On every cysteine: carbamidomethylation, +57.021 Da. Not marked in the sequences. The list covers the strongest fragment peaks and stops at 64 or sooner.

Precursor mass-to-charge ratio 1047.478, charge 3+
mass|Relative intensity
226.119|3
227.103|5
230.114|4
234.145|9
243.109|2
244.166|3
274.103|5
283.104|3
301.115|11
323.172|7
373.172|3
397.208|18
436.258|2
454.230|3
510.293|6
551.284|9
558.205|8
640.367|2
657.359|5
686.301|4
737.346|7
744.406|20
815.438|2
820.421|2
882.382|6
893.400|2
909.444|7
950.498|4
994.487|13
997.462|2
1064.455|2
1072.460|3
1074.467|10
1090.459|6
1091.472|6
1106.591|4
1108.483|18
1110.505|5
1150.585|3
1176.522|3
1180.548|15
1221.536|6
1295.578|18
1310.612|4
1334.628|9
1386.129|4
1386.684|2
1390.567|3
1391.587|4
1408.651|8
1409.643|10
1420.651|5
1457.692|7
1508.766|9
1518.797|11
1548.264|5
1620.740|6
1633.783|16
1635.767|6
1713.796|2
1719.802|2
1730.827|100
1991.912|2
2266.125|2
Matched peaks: 909.44 is y8; 1150.59 is y11; 1310.61 is y12; 1457.69 is y13; 1620.74 is y14; 1719.80 is y15; 1176.52 is y21 2+; 243.11 is b3
Proposed peptide: GANQAYALACQGSEVYFCGAIGKDEFGTR, 90%
Formula: C135H202N38O45S2; Calculated monoisotopic mass: 3139.4128 Da; Share of listed intensity explained: 7%; Backbone bonds with an ion: 8 of 28; Source protein: Ribokinase (rbsK, A0A0B7GQJ8); Observed mass: 3139.412 Da

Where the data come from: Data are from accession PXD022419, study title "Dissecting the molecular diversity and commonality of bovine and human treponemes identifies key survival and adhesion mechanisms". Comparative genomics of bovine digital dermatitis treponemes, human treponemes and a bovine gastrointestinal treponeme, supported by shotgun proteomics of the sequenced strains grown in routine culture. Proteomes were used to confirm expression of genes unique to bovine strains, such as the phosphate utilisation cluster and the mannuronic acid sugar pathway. Conditions of this sample: organism: Treponema phagedenis; material: cell pellet. The enzyme used for digestion was trypsin. The mass spectrometer was Q Exactive.